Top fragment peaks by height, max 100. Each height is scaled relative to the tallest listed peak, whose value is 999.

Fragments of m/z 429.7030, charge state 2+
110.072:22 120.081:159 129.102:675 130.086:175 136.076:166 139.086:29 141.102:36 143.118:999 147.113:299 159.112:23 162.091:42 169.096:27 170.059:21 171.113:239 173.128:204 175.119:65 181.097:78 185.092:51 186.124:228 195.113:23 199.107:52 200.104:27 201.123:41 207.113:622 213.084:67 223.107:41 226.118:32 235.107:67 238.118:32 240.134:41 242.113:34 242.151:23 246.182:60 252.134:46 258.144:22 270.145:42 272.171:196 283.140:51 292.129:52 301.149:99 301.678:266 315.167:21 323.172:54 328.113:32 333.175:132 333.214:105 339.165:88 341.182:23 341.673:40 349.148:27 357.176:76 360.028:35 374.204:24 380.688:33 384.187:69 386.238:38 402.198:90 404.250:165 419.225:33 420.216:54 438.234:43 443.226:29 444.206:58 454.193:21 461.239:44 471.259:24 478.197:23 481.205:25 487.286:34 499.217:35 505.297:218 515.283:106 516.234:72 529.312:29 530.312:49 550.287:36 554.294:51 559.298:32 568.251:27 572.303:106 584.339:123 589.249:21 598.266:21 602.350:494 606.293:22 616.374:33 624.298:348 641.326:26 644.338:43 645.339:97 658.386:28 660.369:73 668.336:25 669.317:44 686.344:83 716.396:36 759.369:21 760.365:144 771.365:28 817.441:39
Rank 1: SFYQGEK - 99%
Mods: none | Error: -0.6 ppm | Cleavages seen: 5 of 6 | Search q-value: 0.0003 | Protein match: Lysocardiolipin acyltransferase 1 (Lclat1, Q3UN02) | Organism: Mus musculus | Observed mass: 857.391 Da | Stretches of unproven order: G5-E6
Peak labels:
- y1-H2O, 129.102
- a2, 207.113
- y5, 624.298
- y1, 147.113
- y1-NH3, 130.086
- immonium Y, 136.076
- immonium F, 120.081
- y3, 333.175
- b2, 235.107
- y4-NH3, 444.206
- y4, 461.239
- y4-H2O, 443.226
- y6, 771.365
- internal-YQG, 349.148
- y2-H2O, 258.144
- y5-H2O, 606.293
- y3-H2O, 315.167
Looks chimeric with: GLGKDTNPTASVK/3 at m/z 429.90, with b2 171.113, y2 246.182, y3 333.214, y4 404.250, y5 505.297, b6 572.303, y6 602.350, b7 686.344, y7 716.396, y8 817.441

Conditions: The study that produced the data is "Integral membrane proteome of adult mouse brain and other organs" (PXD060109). Material from Mus musculus was analysed. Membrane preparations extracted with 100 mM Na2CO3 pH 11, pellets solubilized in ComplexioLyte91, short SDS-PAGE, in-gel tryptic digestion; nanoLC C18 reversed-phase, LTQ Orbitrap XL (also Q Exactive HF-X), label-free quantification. Experimental condition: genotype: wild type; material: intestine; extract: integral membrane fraction (carbonate-extracted); time: adult. For digestion, trypsin was used.